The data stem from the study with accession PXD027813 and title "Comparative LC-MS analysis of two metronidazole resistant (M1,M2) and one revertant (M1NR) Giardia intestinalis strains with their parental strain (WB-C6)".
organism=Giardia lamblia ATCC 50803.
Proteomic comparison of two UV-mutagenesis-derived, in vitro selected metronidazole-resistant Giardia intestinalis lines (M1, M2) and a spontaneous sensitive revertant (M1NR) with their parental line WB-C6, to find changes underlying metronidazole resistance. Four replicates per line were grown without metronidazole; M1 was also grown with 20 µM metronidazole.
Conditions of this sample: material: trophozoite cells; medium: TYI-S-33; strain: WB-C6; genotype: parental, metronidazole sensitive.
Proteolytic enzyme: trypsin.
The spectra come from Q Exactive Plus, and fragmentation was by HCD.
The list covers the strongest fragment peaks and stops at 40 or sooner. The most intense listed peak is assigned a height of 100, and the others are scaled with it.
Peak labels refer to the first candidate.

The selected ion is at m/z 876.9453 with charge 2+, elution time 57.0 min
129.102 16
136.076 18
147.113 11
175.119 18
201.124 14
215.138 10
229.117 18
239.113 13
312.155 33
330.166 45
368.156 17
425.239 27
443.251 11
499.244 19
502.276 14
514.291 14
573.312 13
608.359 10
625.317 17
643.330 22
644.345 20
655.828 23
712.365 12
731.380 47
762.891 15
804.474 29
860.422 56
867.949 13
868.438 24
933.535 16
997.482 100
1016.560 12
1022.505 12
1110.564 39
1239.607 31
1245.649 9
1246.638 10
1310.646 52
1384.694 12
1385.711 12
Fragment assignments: y1 (175.12) | y4 (502.28) | y5 (573.31) | y6 (644.35) | y7 (731.38) | y8 (860.42) | y9 (997.48) | y9 2+ (499.24) | y10 (1110.56) | y11 (1239.61) | y12 (1310.65) | y12 2+ (655.83) | y13 2+ (712.37) | y14 2+ (762.89) | b2 (229.12) | b3 (330.17) | b4 (443.25) | b5 (514.29) | b6 (643.33) | b9 (1022.51) | b3-H2O (312.16) | b4-H2O (425.24) | b6-H2O (625.32) | a2 (201.12) | prec-H2O 2+ (867.95) | prec-NH3 2+ (868.44) | LT internal (215.14)
ID: DLTIAELHESAAAQQR, probability 0.99
Molecular formula: C73H121N23O27; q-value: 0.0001; Taxon: Giardia intestinalis; Neutral mass: 1751.876 Da; Stretches of unproven order: D1-L2, A13-Q15